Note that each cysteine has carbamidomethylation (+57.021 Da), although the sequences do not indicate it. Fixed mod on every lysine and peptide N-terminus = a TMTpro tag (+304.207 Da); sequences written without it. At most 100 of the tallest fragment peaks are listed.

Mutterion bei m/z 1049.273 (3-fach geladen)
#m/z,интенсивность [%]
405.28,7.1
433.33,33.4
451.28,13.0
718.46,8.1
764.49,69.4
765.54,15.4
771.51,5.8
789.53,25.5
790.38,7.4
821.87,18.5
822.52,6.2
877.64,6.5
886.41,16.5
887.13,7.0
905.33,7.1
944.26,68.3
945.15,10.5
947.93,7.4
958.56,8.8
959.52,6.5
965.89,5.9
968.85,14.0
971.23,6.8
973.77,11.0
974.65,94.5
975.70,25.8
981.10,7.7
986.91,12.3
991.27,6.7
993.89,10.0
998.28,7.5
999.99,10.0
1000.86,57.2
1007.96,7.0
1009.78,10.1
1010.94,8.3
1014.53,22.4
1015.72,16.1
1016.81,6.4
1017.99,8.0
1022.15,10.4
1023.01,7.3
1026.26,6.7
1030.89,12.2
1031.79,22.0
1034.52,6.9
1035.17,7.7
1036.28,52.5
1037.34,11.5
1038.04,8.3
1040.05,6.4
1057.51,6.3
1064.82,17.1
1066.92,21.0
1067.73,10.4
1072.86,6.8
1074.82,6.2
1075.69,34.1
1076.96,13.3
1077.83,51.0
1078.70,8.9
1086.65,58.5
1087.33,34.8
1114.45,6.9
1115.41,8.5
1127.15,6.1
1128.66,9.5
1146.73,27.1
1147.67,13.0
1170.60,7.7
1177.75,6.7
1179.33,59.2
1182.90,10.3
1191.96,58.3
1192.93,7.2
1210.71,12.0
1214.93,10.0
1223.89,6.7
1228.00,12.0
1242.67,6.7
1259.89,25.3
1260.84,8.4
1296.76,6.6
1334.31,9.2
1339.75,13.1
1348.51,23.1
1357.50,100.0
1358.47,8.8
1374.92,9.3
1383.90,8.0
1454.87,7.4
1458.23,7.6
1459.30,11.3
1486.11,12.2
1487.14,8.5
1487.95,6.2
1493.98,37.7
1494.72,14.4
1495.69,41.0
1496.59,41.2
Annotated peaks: 405.28: a1, 433.33: b1, 451.28: y1, 718.46: b4, 764.49: y4, 765.54: y4 M+1, 771.51: b5-H2O, 789.53: b5, 790.38: b5 M+1, 886.41: b6 or b11^2+, 944.26: b12^2+, 968.85: y12^2+, 974.65: y6, 975.70: y6 M+1, 1000.86: b13^2+, 1014.53: b7, 1015.72: b7 M+1, 1036.28: b14^2+, 1066.92: y14^2+, 1075.69: y7, 1077.83: b15-H2O^2+, 1086.65: b15^2+, 1128.66: y8-H2O, 1146.73: y8, 1147.67: y8 M+1, 1179.33: y16^2+, 1182.90: b17-H2O^2+, 1191.96: b17^2+, 1210.71: b9, 1214.93: y17^2+, 1259.89: y9, 1260.84: y9 M+1, 1348.51: b20^2+ or y20-H2O^2+, 1357.50: y20^2+, 1374.92: y10
Peptide matches: {"QPSTAPQPVKEDIATPLPSEK": "firm, 99%"}
Molecular formula: C122[13C]21H236N28[15N]6O43; Theoretical neutral mass: 3144.7852 Da; Explained intensity: 61%; Bonds covered: 12 of 20; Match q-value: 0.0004; Protein match: Bridge-like lipid transfer protein family member 1 (BLTP1, Q2LD37); Residues whose order the peaks leave open: P2-T4, P6-Q7, P8-V9, K10-E11, P16-L17, P18-E20

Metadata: The sample is from Homo sapiens. Sample conditions: strain: HEK293A; material: cells; extract: streptavidin pulldown of biotinylated proteins; multiplexed conditions: Galphaq(Q209L)-TurboID, Galphaq(wild type)-TurboID, TurboID-CaaX control. Digestion: trypsin. These are CID spectra acquired on Orbitrap Fusion. Fragments were measured at unit resolution, so match them within 0.5 m/z.